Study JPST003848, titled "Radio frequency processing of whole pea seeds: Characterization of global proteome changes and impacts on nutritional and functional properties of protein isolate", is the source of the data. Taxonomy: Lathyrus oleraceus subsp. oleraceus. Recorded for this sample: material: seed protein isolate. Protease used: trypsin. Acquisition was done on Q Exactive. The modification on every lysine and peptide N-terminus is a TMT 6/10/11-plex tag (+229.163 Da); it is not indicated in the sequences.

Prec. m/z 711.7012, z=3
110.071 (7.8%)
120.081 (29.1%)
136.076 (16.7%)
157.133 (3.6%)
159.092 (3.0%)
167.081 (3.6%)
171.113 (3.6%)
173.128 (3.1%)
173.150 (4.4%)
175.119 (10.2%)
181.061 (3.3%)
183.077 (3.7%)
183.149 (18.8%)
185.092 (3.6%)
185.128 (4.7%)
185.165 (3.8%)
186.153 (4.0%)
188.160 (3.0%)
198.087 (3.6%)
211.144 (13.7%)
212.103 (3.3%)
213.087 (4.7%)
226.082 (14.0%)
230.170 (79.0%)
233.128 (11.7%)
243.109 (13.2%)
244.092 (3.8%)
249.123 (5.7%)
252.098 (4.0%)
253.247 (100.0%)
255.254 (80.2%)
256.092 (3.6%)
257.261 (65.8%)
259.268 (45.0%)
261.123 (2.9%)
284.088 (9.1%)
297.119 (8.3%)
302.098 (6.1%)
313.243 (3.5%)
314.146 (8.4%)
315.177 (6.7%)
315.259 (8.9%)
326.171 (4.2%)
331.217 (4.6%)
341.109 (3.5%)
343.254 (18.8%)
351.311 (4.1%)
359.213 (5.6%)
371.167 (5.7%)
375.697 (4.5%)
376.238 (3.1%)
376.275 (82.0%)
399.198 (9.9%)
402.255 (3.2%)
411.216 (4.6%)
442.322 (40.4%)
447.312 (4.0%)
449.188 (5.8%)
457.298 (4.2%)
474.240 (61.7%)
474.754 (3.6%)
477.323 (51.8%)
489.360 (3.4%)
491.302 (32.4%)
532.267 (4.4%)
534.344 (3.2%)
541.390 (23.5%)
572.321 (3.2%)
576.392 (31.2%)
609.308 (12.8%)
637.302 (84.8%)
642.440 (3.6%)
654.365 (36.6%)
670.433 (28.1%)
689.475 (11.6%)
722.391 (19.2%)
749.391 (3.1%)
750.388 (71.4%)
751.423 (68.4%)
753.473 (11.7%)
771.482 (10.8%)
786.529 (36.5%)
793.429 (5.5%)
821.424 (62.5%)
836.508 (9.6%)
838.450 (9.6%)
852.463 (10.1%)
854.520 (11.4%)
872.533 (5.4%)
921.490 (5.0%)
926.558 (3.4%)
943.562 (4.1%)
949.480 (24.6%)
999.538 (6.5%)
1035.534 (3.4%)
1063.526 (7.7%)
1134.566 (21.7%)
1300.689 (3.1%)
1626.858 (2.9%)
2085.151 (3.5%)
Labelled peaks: y1 (376.275) | y2 (491.302) | y3 (654.365) | y4 (751.423) | y5 (852.463) | y6 (999.538) | b1 (359.213) | b2 (474.240) | b3 (637.302) | b4 (750.388) | b5 (821.424) | b6 (949.480) | b7 (1063.526) | b8 (1134.566) | a1 (331.217) | a3 (609.308) | a4 (722.391) | a5 (793.429) | a6 (921.490) | a7 (1035.534) | AQN internal (314.146) | F immonium (120.081) | Y immonium (136.076) | intact tag (230.170)
Interpretation: EDYLAQNAFTPYDK
Match confidence: 0.99
Mods: only the fixed ones | Explained intensity: 46% | Cleavages seen: 13 of 13 | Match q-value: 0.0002 | Organism: Pisum sativum